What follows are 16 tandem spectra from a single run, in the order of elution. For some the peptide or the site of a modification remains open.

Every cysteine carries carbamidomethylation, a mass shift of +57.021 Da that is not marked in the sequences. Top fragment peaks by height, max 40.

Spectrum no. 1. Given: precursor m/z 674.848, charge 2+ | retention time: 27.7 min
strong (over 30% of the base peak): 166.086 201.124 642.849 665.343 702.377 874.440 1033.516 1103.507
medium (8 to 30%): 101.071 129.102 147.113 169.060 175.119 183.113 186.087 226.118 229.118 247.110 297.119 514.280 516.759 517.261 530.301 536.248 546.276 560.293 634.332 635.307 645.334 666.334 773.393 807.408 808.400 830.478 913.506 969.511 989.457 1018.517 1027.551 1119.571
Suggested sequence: TGVNM[Oxidation]KPETTVR (very likely)
PTMs: oxidation on M5; Chemical formula: C55H97N17O20S; Measured neutral mass: 1347.681 Da
Identified fragments: 175.119 y1 | 514.280 y9-CH4SO^2 | 546.276 y9^2 | 642.849 precursor-CH4SO^2 | 666.334 precursor-NH3^2 | 702.377 y6 | 830.478 y7 | 913.506 y8-CH4SO | 1027.551 y9-CH4SO
Probable co-eluting peptide: VM[Oxidation]NDTQDQNIR/2 at m/z 675.31, with 247.110 b2 | 530.301 y4 | 645.334 y5 | 773.393 y6 | 874.440 y7 | 1103.507 y9

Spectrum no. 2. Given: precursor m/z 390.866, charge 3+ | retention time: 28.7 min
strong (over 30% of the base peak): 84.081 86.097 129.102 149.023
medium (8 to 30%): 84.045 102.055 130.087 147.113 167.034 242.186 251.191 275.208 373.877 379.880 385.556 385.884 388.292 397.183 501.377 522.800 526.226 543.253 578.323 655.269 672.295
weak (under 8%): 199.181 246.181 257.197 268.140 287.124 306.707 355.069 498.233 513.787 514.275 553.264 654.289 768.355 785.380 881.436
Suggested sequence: KYNSM[Oxidation]VADVK (toss-up)
Measured neutral mass: 1169.576 Da
Identified fragments: 84.081 Imm-K-NH3 | 129.102 y1-H2O | 130.087 y1-NH3 | 147.113 y1 | 246.181 y2 | 397.183 b7-NH3^2
Probable co-eluting peptide: QREEELLKK/3 at m/z 391.56, with 275.208 y2 | 388.292 y3 | 501.377 y4 | 543.253 b4 | 672.295 b5 | 785.380 b6

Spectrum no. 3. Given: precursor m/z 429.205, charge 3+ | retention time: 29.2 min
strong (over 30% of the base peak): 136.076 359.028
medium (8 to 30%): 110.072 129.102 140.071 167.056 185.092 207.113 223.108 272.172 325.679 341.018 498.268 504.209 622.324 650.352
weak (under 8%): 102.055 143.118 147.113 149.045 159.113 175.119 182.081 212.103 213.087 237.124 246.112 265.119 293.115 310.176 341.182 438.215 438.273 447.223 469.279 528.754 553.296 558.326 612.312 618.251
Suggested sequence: QTYENPDKKY (near certain)
PTMs: none; Chemical formula: C57H84N14O20; Measured neutral mass: 1284.593 Da
Identified fragments: 102.055 Imm-E | 136.076 Imm-Y | 182.081 y1 | 212.103 b2-H2O | 213.087 b2-NH3 | 310.176 y2 | 325.679 y5^2 | 341.182 PDK internal | 438.215 y7-H2O^2 | 438.273 y3 | 447.223 y7^2 | 469.279 PDKK internal | 504.209 b4-H2O | 528.754 y8^2 | 553.296 y4 | 618.251 b5-H2O | 650.352 y5

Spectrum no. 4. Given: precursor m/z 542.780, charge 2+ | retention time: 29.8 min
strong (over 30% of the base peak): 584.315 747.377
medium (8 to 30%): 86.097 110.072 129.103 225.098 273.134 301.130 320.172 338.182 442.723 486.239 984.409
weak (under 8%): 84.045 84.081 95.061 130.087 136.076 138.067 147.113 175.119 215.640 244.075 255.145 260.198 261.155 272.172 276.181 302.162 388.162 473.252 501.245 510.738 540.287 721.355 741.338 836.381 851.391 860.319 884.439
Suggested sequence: LSHYPNTPR (near certain)
PTMs: none; Chemical formula: C48H73N15O14; Measured neutral mass: 1083.545 Da
Identified fragments: 86.097 Imm-L/I | 110.072 Imm-H | 136.076 Imm-Y | 175.119 y1 | 225.098 SH internal | 255.145 y2-NH3 | 272.172 y2 | 273.134 HY-CO internal | 301.130 HY internal | 320.172 b3-H2O | 338.182 b3 | 388.162 SHY internal | 442.723 y7^2 | 473.252 a4 | 486.239 y8^2 | 501.245 b4 | 584.315 y5 | 747.377 y6 | 884.439 y7

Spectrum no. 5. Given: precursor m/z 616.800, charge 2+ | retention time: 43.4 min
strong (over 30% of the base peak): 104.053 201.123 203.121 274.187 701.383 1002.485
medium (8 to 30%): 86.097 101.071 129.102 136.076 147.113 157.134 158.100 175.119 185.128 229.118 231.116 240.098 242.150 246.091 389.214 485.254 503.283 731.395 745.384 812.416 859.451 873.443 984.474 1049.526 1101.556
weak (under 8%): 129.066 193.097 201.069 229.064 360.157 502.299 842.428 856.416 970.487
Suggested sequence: MVEQENLDVR (near certain)
PTMs: none; Chemical formula: C50H85N15O19S; Measured neutral mass: 1231.585 Da
Identified fragments: 86.097 Imm-L/I | 101.071 Imm-Q | 104.053 Imm-M | 175.119 y1 | 201.123 VE-CO internal | 203.121 a2 | 229.118 VE internal | 231.116 b2 | 274.187 y2 | 360.157 b3 | 389.214 y3 | 502.299 y4 | 745.384 y6 | 856.416 y7-NH3 | 873.443 y7 | 984.474 y8-H2O | 1002.485 y8 | 1101.556 y9

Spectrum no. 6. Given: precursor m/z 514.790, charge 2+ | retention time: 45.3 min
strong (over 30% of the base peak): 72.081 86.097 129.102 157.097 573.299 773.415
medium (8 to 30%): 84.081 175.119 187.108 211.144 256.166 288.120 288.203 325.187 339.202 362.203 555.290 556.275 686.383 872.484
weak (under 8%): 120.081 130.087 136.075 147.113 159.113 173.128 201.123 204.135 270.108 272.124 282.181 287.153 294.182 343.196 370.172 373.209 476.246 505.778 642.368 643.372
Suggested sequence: no reliable match
Measured neutral mass: 1027.565 Da

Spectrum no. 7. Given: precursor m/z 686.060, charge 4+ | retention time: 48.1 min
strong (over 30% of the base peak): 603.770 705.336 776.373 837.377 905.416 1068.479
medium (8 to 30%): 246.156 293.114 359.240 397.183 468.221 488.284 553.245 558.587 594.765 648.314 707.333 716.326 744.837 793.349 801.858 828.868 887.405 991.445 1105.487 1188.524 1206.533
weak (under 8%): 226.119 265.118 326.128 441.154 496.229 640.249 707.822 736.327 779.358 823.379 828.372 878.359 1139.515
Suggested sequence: GMHDAQTHLNTPQGNAYEAGCEIAR (near certain)
PTMs: only the fixed ones; Chemical formula: C112H173N37O40S2; Measured neutral mass: 2740.211 Da
Identified fragments: 226.119 PQ internal | 246.156 y2 | 265.118 YE-CO internal | 293.114 YE internal | 326.128 b3 | 359.240 y3 | 397.183 PQGN internal | 441.154 b4 | 468.221 PQGNA internal | 488.284 y4 | 496.229 b9^2 | 553.245 b10^2 | 558.587 b16^3 | 594.765 b11-H2O^2 | 603.770 b11^2 | 640.249 b6 | 648.314 y5 | 705.336 y6 | 716.326 b13^2 | 736.327 b14-NH3^2 | 744.837 b14^2 | 776.373 y7 | 793.349 b15-NH3^2 | 801.858 b15^2 | 828.372 b16-H2O^2 | 828.868 b16-NH3^2 | 837.377 b16^2 | 878.359 b8 | 887.405 y8-H2O | 905.416 y8 | 991.445 b9 | 1068.479 y9 | 1105.487 b10 | 1139.515 y10 | 1188.524 b11-H2O | 1206.533 b11

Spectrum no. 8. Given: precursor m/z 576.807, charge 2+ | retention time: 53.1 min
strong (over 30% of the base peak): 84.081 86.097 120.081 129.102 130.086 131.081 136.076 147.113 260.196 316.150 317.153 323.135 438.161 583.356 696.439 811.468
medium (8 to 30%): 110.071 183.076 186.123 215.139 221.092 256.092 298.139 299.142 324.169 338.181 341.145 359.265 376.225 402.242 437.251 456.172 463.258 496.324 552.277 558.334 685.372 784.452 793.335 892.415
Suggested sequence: not identified
Measured neutral mass: 1151.599 Da

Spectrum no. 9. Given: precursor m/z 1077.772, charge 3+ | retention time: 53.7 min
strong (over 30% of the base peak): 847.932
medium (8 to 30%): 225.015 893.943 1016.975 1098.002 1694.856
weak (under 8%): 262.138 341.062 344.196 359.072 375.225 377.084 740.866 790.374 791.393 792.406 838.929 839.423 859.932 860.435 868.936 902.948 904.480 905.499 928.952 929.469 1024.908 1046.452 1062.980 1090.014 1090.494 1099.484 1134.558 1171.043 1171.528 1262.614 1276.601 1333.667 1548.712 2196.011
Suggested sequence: unidentified
Measured neutral mass: 3230.294 Da

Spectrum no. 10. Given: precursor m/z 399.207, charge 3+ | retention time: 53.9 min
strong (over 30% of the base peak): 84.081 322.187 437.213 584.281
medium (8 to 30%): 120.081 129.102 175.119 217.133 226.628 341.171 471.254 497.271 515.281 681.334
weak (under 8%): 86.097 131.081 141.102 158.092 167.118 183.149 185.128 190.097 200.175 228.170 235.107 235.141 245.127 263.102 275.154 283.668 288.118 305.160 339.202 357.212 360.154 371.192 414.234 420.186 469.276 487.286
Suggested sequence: KVEGTPFDFR (near certain)
PTMs: none; Chemical formula: C55H82N14O16; Measured neutral mass: 1194.599 Da
Identified fragments: 84.081 Imm-K-NH3 | 120.081 Imm-F | 158.092 y1-NH3 | 175.119 y1 | 200.175 a2 | 217.133 PF-CO internal | 228.170 b2 | 235.107 FD-CO internal | 245.127 PF internal | 263.102 FD internal | 288.118 EGT internal | 305.160 y2-NH3 | 322.187 y2 | 339.202 b3-H2O | 341.171 y5^2 | 357.212 b3 | 360.154 PFD internal | 414.234 b4 | 420.186 y3-NH3 | 437.213 y3 | 487.286 a5 | 497.271 b5-H2O | 515.281 b5 | 584.281 y4 | 681.334 y5

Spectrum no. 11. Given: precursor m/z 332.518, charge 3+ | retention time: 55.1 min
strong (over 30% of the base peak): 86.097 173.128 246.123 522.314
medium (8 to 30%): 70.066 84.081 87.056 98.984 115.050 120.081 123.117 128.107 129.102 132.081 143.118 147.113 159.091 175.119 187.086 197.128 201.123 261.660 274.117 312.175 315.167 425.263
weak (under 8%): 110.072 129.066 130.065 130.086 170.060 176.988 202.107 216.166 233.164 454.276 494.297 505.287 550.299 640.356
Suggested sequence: SISWPLHR (very likely)
PTMs: none; Chemical formula: C46H70N14O11; Measured neutral mass: 994.532 Da
Identified fragments: 70.066 Imm-P | 86.097 Imm-L/I | 110.072 Imm-H | 159.091 Imm-W | 173.128 a2 | 175.119 y1 | 201.123 b2 | 246.123 SW-CO internal | 261.660 y4^2 | 274.117 SW internal | 312.175 y2 | 425.263 y3 | 505.287 y4-NH3 | 522.314 y4

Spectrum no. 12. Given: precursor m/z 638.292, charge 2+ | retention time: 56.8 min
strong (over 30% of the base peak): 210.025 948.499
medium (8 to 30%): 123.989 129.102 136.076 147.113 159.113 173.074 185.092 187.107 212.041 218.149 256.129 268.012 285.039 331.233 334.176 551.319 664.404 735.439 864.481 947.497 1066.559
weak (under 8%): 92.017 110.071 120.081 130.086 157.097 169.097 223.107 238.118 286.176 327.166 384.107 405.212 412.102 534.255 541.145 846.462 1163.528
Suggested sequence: no reliable match
Measured neutral mass: 1274.569 Da

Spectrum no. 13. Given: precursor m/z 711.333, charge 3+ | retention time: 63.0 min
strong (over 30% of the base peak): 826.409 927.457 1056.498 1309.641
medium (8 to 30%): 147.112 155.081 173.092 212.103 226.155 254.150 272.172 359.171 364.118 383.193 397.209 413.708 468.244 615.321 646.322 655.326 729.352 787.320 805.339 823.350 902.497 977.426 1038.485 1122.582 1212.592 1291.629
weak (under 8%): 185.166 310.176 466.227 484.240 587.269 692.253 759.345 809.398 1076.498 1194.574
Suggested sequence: ATSSSEM[Oxidation]LPGVETPNFASYK (near certain)
PTMs: oxidation on M7; Chemical formula: C92H142N22O34S; Measured neutral mass: 2130.977 Da
Identified fragments: 147.112 y1 | 155.081 b2-H2O | 173.092 b2 | 212.103 PN internal | 254.150 PGV internal | 310.176 y2 | 359.171 PNF internal | 364.118 SEM[Oxidation] internal | 383.193 PGVE internal | 397.209 y3 | 413.708 y7^2 | 468.244 y4 | 484.240 PGVET internal | 646.322 y12-H2O^2 | 655.326 y12^2 | 692.253 b7-H2O | 729.352 y6 | 805.339 b8-H2O | 823.350 b8 | 826.409 y7 | 927.457 y8 | 977.426 b10 | 1038.485 y9-H2O | 1056.498 y9 | 1076.498 b11 | 1194.574 y11-H2O | 1212.592 y11 | 1291.629 y12-H2O | 1309.641 y12

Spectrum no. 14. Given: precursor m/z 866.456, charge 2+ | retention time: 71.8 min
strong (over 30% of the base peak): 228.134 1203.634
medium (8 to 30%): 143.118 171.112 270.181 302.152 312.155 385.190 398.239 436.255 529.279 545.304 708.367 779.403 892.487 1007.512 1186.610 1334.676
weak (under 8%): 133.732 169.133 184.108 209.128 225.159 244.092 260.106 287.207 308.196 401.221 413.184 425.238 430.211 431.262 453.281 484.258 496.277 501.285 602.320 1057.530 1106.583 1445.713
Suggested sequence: GLVQMPVDIAYNGNLK (near certain)
PTMs: none; Chemical formula: C77H126N20O23S; Measured neutral mass: 1730.897 Da
Identified fragments: 143.118 a2 | 171.112 b2 | 228.134 VQ internal | 260.106 QM internal | 270.181 b3 | 312.155 PVD internal | 398.239 b4 | 425.238 PVDI internal | 431.262 y4 | 496.277 PVDIA internal | 501.285 a5 | 529.279 b5 | 545.304 y5 | 602.320 y11^2 | 708.367 y6 | 779.403 y7 | 892.487 y8 | 1007.512 y9 | 1106.583 y10 | 1186.610 y11-NH3 | 1203.634 y11 | 1334.676 y12 | 1445.713 y13-NH3

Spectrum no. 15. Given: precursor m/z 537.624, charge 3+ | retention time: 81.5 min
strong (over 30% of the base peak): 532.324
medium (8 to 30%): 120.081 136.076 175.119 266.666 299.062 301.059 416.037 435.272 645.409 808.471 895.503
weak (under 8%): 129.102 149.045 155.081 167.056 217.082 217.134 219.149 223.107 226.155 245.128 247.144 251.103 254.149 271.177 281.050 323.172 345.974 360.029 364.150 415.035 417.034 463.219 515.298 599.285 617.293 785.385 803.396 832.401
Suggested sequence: VFDTPGVSYIPFIR (near certain)
PTMs: none; Chemical formula: C78H115N17O20; Measured neutral mass: 1609.850 Da
Identified fragments: 120.081 Imm-F | 136.076 Imm-Y | 155.081 PG internal | 175.119 y1 | 217.082 DT internal | 217.134 PF-CO internal | 219.149 a2 | 223.107 SY-CO internal | 245.128 PF internal | 247.144 b2 | 251.103 SY internal | 254.149 PGV internal | 266.666 y4^2 | 271.177 y2-NH3 | 364.150 FDT internal | 435.272 y3 | 463.219 b4 | 515.298 y4-NH3 | 532.324 y4 | 599.285 b6-H2O | 617.293 b6 | 645.409 y5 | 785.385 b8-H2O | 803.396 b8 | 808.471 y6 | 895.503 y7

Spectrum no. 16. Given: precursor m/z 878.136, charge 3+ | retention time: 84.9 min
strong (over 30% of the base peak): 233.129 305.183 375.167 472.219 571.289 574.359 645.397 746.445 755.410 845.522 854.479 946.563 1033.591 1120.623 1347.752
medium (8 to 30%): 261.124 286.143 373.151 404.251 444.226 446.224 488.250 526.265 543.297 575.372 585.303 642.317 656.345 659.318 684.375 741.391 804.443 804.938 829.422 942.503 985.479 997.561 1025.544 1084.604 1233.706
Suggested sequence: VGEWVIAVGNPYNLSSTVTAGIVSAK (near certain)
PTMs: none; Chemical formula: C119H190N30O37; Measured neutral mass: 2631.386 Da
Identified fragments: 233.129 PY-CO internal | 261.124 PY internal | 286.143 b3 | 305.183 y3 | 373.151 GEW internal | 375.167 NPY internal | 404.251 y4 | 444.226 a4 | 472.219 b4 | 488.250 PYNL internal | 543.297 a5 | 571.289 b5 | 574.359 y6 | 645.397 y7 | 684.375 b6 | 746.445 y8 | 755.410 b7 | 804.443 y16^2 | 804.938 y16^2+i | 854.479 b8 | 946.563 y10 | 1025.544 b10 | 1033.591 y11 | 1120.623 y12 | 1233.706 y13 | 1347.752 y14

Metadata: Species: Segatella baroniae B14. Recorded for this sample: strain: B14; material: cells; medium: M2-B. Proteins were proteolysed with trypsin. Fragmentation: HCD; instrument: Q Exactive HF.